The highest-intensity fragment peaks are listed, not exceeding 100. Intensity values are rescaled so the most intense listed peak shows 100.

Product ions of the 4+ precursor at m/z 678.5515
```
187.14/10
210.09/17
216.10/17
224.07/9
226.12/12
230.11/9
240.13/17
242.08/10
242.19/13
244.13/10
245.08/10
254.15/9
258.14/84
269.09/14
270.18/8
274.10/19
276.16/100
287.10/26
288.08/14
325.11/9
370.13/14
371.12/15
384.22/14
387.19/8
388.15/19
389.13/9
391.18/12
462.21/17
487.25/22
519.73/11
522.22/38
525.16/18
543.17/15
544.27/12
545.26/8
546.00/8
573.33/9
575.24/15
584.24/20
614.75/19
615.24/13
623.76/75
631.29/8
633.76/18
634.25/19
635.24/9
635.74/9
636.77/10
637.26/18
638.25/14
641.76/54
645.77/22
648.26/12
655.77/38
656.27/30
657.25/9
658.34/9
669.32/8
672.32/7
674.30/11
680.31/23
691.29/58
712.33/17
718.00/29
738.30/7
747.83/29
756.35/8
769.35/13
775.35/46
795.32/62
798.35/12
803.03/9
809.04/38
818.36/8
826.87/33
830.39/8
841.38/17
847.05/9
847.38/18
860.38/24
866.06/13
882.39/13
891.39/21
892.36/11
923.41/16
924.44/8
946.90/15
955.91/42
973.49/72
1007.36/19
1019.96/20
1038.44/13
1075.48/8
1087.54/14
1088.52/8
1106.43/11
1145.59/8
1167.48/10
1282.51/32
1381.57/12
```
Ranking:
* DGNTGDIKEEGTLVDEDKGTDMDEK: 99%
Calculated mass: 2710.1763 Da | Explained intensity: 59% | Neutral mass: 2710.177 Da | Residues whose order the peaks leave open: E24-K25
Assignments:
216.10 internal NT
242.19 internal IK
244.13 internal DK
245.08 internal DE
258.14 y2-H2O+
269.09 b3-H2O+
274.10 internal TGD
276.16 y2+
287.10 b3+
370.13 b4-H2O+
371.12 b4-NH3+
387.19 internal KEE
388.15 b4+
391.18 y3+
462.21 y8++
519.73 y9++
522.22 y4+
543.17 b6-NH3+
575.24 y10-H2O++
584.24 y10++
637.26 y5+
641.76 y11++
674.30 precursor-NH3++++
680.31 y18+++
691.29 y12++
718.00 y19+++
738.30 y6+
747.83 y13++
756.35 y20+++
775.35 y21+++
795.32 y7+
798.35 y14++
809.04 y22+++
818.36 y15-NH3++
826.87 y15++
847.05 y23+++
847.38 y23+++ isotope
866.06 y24+++
882.39 y16-H2O++
891.39 y16++
923.41 y8+
946.90 y17-H2O++
955.91 y17++
1019.96 y18++
1038.44 y9+
1167.48 y10+
1282.51 y11+
1381.57 y12+

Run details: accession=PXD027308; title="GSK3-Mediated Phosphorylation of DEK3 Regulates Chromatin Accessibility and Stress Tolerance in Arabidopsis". The sample was obtained from Arabidopsis thaliana. Sample conditions: material: seedling nuclei; time: 10 days old; genotype: DEK3 T313D-GFP (phospho-mimic); treatment: GFP immunoprecipitation; extract: anti-GFP pull-down of cross-linked nuclear extract. The peptides come from proteins digested with trypsin. Peptides were fragmented with HCD and the spectra were recorded on Q Exactive.